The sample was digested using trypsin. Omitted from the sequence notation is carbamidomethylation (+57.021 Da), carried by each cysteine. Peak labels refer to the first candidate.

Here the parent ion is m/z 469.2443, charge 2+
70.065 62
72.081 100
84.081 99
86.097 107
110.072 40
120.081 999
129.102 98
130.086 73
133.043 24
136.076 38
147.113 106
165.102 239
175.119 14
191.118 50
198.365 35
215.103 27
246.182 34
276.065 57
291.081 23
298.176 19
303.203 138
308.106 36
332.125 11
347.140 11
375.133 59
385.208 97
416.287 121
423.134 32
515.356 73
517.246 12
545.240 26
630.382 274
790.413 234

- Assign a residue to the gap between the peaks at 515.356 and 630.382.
  Spacing 115.026 -> aspartate (D), residue mass 115.027.

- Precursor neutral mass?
  Multiplying (m/z − 1.00728) by 2 gives a neutral mass of 936.474 Da.

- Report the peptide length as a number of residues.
  8 amino acid residues.

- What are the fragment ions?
  V immonium at 72.081 | K-NH3 immonium at 84.081 | L/I immonium at 86.097 | F immonium at 120.081 | y1-H2O at 129.102 | y1-NH3 at 130.086 | C(cam) immonium at 133.043 | y1 at 147.113 | internal-DV at 215.103 | y2 at 246.182 | internal-CD at 276.065 | y3 at 303.203 | b2 at 308.106 | internal-CDV at 375.133 | internal-DVLG at 385.208 | y4 at 416.287 | b3 at 423.134 | y5 at 515.356 | y6 at 630.382 | y7 at 790.413

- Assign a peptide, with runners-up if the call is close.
  1) FCDVLGVK - 0.99

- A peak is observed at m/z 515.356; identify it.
  The ion y5 accounts for m/z 515.356: the last 5 residues (VLGVK), charge 1+.

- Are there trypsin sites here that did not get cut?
  No missed cleavages.

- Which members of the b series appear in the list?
  b2 and b3.

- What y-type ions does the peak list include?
  y1, y2, y3, y4, y5, y6 and y7.